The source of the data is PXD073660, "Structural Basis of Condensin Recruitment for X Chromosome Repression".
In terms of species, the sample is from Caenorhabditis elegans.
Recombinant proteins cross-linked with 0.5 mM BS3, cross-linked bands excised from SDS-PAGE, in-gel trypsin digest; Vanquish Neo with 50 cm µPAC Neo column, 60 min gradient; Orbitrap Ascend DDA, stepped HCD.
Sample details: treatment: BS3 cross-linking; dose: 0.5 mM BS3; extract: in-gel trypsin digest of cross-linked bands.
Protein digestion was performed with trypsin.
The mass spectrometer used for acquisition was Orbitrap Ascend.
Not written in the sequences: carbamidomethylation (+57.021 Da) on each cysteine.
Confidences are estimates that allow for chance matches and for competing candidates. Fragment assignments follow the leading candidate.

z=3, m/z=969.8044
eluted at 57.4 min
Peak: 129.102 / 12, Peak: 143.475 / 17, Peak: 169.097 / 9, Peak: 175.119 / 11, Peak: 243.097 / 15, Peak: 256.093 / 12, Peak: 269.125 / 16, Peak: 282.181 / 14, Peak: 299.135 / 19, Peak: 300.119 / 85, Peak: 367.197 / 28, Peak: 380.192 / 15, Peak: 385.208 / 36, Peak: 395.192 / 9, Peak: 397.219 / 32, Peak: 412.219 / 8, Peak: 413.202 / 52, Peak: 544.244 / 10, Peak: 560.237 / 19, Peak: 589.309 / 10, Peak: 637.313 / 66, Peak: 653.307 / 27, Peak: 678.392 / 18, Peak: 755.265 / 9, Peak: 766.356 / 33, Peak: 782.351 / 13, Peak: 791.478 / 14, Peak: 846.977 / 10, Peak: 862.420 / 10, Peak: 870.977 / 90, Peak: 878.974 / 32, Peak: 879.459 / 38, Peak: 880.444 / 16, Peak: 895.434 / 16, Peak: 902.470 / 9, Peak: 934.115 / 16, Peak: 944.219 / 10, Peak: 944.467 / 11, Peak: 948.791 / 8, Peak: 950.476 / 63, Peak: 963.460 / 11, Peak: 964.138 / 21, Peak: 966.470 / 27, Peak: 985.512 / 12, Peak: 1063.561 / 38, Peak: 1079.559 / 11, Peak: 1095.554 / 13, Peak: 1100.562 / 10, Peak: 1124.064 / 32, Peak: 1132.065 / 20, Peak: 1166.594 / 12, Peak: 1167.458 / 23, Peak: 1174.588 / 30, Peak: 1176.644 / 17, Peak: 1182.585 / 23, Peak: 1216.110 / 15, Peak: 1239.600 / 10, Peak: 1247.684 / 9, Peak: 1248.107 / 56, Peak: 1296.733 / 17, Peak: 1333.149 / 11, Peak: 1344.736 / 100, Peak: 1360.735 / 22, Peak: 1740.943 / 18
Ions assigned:
- 169.097: internal PA
- 175.119: y(1)
- 269.125: internal PGN
- 282.181: internal PAL
- 397.219: internal PGNK
- 637.313: y(5)
- 766.356: y(6)
- 782.351: b(15)^2
- 862.420: y(7)-17
- 870.977: y(16)^2
- 950.476: y(8)
- 964.138: p-17^3
- 985.512: y(18)^2
- 1063.561: y(9)
- 1095.554: y(20)^2
- 1124.064: y(21)^2
- 1174.588: y(22)^2
- 1176.644: y(10)
- 1247.684: y(11)
- 1344.736: y(12)
- 1740.943: y(16)
Candidate: (carb)-TNGIMTGGYNDPGNKPALIALEPMYAR
Est. probability: 0.35
Other candidates: something unlisted (confidence 0.65)
Neutral mass: 2906.391 Da